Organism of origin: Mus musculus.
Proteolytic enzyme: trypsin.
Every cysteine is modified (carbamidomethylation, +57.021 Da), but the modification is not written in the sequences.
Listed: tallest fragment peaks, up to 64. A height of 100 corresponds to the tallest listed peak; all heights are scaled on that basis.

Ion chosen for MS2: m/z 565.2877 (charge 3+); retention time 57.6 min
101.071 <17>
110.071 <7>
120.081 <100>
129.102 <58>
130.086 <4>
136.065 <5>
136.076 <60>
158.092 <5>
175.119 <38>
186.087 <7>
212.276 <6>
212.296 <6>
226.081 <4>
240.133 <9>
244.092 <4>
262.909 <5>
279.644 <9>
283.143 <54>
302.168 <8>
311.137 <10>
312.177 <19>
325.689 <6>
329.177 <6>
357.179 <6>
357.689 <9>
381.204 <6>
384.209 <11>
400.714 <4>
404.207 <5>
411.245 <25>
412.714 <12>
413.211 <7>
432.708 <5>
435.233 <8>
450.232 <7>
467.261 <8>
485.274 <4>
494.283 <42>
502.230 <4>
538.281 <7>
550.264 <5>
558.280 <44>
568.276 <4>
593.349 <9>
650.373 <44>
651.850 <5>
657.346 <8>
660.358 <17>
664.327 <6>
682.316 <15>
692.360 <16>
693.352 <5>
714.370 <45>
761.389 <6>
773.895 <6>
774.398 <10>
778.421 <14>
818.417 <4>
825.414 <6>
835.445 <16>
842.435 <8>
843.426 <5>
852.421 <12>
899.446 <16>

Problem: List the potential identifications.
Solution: FYKENLGQGVM(ox)VHR
P(correct): 99%

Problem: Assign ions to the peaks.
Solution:
immonium Q 101.071
immonium H 110.071
immonium F 120.081
immonium Y 136.076
y1-NH3 158.092
y1 175.119
GQ internal 186.087
EN-H2O internal 226.081
EN internal 244.092
y4²⁺ 279.644
a2 283.143
b2 311.137
y2 312.177
y6-CH4SO²⁺ 325.689
y5²⁺ 329.177
y6²⁺ 357.689
y3 411.245
NLGQ internal 413.211
y8²⁺ 450.232
KENL internal 485.274
y4-CH4SO 494.283
b4-H2O 550.264
y4 558.280
b4 568.276
y5-CH4SO 593.349
y6-CH4SO 650.373
y5 657.346
y12-CH4SO²⁺ 660.358
b5 682.316
y12²⁺ 692.360
y6 714.370
y13²⁺ 773.895
y13²⁺ 13C 774.398
y7 842.435
b7 852.421
y8 899.446